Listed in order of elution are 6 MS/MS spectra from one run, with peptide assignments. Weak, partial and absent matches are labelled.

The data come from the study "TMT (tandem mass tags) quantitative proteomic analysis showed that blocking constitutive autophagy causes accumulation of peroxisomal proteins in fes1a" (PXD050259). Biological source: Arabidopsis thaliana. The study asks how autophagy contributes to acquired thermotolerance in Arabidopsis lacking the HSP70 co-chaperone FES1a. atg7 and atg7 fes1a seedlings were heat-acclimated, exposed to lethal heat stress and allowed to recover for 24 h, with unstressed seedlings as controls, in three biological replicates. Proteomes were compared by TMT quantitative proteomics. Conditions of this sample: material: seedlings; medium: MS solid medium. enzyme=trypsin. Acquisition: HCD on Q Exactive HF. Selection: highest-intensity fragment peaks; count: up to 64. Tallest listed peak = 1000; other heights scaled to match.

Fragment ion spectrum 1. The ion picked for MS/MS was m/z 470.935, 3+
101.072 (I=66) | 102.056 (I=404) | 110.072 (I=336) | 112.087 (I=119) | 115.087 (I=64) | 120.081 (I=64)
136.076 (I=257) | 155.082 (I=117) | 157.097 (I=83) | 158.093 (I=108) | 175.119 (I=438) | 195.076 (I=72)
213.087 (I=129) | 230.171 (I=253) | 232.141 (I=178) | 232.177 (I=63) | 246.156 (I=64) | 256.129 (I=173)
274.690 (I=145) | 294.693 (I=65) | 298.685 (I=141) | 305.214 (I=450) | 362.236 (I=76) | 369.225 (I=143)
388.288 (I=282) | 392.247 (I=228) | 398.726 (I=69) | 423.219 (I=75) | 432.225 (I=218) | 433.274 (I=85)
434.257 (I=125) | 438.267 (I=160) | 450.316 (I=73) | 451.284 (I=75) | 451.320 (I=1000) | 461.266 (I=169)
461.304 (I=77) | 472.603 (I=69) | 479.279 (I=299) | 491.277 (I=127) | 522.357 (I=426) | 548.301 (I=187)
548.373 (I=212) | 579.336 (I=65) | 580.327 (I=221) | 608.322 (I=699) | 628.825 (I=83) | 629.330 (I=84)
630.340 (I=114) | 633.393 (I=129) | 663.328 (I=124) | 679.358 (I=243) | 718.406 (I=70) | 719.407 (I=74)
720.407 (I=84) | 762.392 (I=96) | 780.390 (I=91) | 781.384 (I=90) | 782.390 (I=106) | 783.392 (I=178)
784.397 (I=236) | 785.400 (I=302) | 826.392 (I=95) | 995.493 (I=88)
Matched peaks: 451.320 is y1, 548.373 is y2, 274.690 is y2^2+, 362.236 is b1, 491.277 is b2, 548.301 is b3, 663.328 is b4, 101.072 is Q immonium, 102.056 is E immonium, 305.214 is tag ion
Top candidate: [TMTpro]-GEGDQAPK[TMTpro] picked at isotope +1, almost certain
Molecular formula: C48[13C]14H102N12[15N]4O20
Backbone bonds with an ion: 6 of 7
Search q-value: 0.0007
Residues whose order the peaks leave open: Q5-A6

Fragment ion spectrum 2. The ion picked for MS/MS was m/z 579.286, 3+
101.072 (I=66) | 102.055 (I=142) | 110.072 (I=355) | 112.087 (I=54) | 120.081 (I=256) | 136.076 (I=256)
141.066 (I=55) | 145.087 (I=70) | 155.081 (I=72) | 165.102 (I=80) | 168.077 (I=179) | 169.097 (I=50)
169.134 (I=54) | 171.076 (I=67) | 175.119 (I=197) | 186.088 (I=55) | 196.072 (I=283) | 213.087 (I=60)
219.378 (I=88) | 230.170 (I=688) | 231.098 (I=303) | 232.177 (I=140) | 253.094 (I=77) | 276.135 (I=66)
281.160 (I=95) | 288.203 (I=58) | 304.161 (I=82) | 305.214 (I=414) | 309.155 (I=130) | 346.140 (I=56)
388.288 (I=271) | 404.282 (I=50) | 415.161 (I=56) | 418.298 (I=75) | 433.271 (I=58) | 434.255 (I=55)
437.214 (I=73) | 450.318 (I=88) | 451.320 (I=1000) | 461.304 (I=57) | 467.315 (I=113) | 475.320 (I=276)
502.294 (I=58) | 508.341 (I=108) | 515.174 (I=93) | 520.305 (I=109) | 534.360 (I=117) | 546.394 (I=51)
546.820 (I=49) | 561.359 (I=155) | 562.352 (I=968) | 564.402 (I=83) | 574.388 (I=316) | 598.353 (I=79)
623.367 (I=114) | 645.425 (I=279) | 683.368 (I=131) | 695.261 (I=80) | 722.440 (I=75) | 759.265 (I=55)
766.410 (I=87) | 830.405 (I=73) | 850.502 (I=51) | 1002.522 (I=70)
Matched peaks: 515.174 is y4, 759.265 is y6, 418.298 is b1, 475.320 is b2, 574.388 is b3, 645.425 is b4, 695.261 is y6-CH4SO, 546.394 is a3, 102.055 is E immonium, 110.072 is H immonium, 305.214 is tag ion
Top candidate: [TMTpro]-LGVAATSAPM[Oxidation]HDDE picked at isotope +2, about even

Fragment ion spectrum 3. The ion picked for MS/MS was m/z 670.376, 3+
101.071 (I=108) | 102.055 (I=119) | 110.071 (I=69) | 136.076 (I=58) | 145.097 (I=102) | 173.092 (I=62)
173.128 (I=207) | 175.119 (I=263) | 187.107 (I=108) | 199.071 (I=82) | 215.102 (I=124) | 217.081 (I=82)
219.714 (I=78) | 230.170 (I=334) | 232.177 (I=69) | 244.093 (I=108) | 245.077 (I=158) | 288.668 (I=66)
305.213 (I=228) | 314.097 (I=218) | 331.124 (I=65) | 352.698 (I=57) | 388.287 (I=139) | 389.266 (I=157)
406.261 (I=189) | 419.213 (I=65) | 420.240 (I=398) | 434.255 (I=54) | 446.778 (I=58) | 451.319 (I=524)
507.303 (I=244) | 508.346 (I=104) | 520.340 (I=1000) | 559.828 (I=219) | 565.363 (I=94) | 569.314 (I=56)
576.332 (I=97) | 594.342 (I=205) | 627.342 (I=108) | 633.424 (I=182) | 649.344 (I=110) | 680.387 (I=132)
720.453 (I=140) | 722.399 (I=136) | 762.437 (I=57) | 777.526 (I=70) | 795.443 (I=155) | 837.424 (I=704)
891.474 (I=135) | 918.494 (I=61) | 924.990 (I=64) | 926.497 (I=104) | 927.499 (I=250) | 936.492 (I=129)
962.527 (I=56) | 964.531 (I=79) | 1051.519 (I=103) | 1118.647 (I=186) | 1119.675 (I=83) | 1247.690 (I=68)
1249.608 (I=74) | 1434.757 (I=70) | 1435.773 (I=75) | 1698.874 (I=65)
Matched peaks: 175.119 is y1, 777.526 is y4, 389.266 is y4^2+, 446.778 is y5^2+, 1118.647 is y7, 559.828 is y7^2+, 1247.690 is y8, 795.443 is y12^2+, 420.240 is b1, 649.344 is b4, 762.437 is b5, 891.474 is b6, 102.055 is E immonium, 305.213 is tag ion
Top candidate: [TMTpro]-N[Deamidated]TAGIEPEDVAK[TMTpro]R, almost certain
Molecular formula: C74[13C]14H147N19[15N]4O29
Backbone bonds with an ion: 7 of 12
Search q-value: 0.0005
Residues whose order the peaks leave open: T2-G4, P7-E8, V10-K12

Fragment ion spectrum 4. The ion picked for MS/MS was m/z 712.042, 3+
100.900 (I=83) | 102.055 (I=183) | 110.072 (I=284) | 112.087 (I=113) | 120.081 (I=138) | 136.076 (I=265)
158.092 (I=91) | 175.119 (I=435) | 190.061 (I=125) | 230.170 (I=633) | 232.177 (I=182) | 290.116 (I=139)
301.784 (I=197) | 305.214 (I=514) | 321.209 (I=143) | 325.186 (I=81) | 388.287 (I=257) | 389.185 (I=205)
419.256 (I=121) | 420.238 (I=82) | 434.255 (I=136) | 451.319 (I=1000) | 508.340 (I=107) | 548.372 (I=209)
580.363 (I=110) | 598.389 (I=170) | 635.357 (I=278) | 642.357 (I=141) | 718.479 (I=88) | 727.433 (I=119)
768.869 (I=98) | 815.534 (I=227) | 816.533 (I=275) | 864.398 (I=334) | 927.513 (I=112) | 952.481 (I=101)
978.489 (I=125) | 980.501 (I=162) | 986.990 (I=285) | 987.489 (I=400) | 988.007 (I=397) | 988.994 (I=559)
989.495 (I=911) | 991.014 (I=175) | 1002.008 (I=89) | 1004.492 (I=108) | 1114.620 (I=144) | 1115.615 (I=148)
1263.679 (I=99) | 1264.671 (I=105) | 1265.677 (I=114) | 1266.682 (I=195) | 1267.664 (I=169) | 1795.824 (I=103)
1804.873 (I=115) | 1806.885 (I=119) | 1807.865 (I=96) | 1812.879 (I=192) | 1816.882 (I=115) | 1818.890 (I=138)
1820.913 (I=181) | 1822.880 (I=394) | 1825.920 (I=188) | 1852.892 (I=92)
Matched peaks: 451.319 is y1, 598.389 is y2, 727.433 is y3, 927.513 is y5, 635.357 is y8^2+, 419.256 is b1, 864.398 is b5, 102.055 is E immonium, 112.087 is R-NH3 immonium, 120.081 is F immonium, 305.214 is tag ion
Top candidate: [TMTpro]-NENSDVSRAEEFK[TMTpro] picked at isotope +1, almost certain
Molecular formula: C78[13C]14H147N21[15N]4O32
Backbone bonds with an ion: 6 of 12
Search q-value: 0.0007
Residues whose order the peaks leave open: E2-D5, V6-R8, A9-E10

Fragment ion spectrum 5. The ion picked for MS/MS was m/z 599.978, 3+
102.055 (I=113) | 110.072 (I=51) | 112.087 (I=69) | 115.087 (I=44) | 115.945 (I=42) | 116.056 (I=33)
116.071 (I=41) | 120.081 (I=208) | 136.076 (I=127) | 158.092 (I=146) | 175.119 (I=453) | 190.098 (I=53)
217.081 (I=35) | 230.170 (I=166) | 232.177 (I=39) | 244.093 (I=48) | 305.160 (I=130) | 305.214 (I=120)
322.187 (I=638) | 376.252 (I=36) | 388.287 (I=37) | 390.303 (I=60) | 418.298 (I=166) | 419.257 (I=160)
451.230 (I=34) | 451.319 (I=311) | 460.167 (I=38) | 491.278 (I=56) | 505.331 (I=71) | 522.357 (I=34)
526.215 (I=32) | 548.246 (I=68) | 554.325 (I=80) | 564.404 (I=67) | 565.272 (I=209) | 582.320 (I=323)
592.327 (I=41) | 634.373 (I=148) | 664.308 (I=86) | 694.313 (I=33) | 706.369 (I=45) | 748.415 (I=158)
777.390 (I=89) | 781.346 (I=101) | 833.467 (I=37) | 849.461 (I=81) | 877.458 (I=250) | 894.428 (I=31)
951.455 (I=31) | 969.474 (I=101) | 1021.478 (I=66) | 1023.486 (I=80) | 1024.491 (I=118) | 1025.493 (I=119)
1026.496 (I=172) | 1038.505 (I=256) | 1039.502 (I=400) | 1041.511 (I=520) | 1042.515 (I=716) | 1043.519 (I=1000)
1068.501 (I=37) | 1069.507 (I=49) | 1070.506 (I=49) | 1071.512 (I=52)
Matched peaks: 175.119 is y1, 664.308 is y5, 777.390 is y6, 491.278 is b2, 592.327 is b3, 706.369 is b4, 158.092 is y1-NH3, 217.081 is y3-NH3^2+, 102.055 is E immonium, 112.087 is R-NH3 immonium, 305.214 is tag ion
Top candidate: [TMTpro]-GETNTNVITIC[Carbamidomethyl]DR picked at isotope +1, more likely than not

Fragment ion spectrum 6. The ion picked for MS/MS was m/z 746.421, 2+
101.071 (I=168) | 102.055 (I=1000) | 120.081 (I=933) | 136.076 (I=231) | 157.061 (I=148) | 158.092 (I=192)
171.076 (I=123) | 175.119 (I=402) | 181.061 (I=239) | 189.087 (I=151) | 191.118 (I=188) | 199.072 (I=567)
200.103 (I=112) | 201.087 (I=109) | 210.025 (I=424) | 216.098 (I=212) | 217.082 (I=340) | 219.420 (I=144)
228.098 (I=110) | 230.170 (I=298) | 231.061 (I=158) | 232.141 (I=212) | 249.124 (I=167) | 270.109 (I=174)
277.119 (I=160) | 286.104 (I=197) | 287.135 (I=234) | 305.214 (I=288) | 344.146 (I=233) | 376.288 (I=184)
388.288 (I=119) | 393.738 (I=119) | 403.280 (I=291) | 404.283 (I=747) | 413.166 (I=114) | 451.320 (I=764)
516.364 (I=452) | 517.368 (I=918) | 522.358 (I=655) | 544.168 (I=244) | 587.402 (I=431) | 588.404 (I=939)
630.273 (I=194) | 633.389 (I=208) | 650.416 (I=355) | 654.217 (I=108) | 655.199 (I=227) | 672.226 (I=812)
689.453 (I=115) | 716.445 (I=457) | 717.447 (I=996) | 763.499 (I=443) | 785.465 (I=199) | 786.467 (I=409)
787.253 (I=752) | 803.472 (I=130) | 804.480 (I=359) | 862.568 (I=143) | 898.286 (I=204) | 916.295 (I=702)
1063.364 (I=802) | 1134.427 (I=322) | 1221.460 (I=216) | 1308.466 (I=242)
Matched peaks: 451.320 is y1, 522.358 is y2, 650.416 is y3, 763.499 is y4, 862.568 is y5, 231.061 is b2, 344.146 is b3, 630.273 is b6, 633.389 is y3-NH3, 413.166 is b4-H2O, 101.071 is Q immonium, 305.214 is tag ion
Top candidate: DDLSQAVLQAK[TMTpro], highly likely
Molecular formula: C58[13C]7H111N15[15N]2O22
Backbone bonds with an ion: 7 of 10
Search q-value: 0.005
Residues whose order the peaks leave open: S4-A6